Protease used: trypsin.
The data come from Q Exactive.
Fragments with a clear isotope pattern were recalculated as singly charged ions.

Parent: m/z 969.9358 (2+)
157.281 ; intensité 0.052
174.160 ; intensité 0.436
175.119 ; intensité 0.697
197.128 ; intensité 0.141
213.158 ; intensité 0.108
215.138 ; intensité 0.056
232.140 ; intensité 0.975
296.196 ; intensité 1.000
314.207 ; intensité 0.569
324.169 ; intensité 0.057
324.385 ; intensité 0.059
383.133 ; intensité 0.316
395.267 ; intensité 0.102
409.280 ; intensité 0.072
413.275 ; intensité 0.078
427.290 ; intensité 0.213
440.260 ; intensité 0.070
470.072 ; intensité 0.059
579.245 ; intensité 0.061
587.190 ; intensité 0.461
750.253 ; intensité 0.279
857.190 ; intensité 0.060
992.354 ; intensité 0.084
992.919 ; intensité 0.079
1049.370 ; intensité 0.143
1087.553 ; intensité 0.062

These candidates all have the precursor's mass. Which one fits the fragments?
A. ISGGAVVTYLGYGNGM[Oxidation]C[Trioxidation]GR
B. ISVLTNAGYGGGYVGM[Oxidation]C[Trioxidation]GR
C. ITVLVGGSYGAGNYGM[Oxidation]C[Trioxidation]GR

Best fit: C

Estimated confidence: 0.85
Fragment annotation:
| m/z | ion |
|---|---|
| 175.119 | y1 |
| 197.128 | b2-H2O |
| 213.158 | internal-VL |
| 215.138 | b2 |
| 232.140 | y2 |
| 296.196 | b3-H2O |
| 314.207 | b3 |
| 383.133 | y3 |
| 409.280 | b4-H2O |
| 413.275 | internal-TVLV |
| 427.290 | b4 |
| 587.190 | y5 |
| 750.253 | y6 |
| 992.354 | y9 |
| 1049.370 | y10 |